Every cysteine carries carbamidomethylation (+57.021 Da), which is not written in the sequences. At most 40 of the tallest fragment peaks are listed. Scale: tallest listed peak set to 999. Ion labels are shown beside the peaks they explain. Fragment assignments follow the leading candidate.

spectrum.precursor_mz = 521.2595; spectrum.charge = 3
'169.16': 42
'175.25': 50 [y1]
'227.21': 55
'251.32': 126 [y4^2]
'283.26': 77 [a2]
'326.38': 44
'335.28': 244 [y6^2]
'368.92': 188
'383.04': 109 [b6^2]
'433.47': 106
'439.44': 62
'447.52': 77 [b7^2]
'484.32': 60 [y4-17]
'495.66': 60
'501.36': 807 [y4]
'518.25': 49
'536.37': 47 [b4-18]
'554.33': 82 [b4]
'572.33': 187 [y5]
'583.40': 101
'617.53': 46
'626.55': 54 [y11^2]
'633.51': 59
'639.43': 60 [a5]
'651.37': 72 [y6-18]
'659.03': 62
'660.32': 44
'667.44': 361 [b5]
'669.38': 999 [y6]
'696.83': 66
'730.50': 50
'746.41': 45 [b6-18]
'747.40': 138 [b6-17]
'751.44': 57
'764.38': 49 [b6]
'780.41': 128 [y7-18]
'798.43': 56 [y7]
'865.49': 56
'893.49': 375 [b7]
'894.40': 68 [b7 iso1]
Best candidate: FYKDLPEPAPNDR 0.99
PTMs: none
Formula: C71H104N18O22
Monoisotopic mass: 1560.7573 Da
Backbone bonds with an ion: 8 of 12
Precursor neutral mass: 1560.757 Da
Order taken from the database: F1-Y2, K3-D4, P10-D12

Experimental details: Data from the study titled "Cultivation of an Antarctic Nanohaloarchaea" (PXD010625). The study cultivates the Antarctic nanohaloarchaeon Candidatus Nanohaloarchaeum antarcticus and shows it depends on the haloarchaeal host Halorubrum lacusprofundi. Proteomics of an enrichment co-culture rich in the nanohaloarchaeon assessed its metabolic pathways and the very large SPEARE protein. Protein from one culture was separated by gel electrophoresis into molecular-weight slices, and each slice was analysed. Recorded for this sample: run type: fraction series; organism: Candidatus Nanohaloarchaeum antarcticus with Halorubrum lacusprofundi (enrichment co-culture); material: cells (whole cell protein extract); extract: SDS-PAGE gel slice, in-gel trypsin digest; fraction: gel slice 52-95 kDa. The digest was prepared with trypsin. Note that the instrument was Orbitrap Fusion Lumos. The fragment scans are low resolution (about ±0.5 m/z).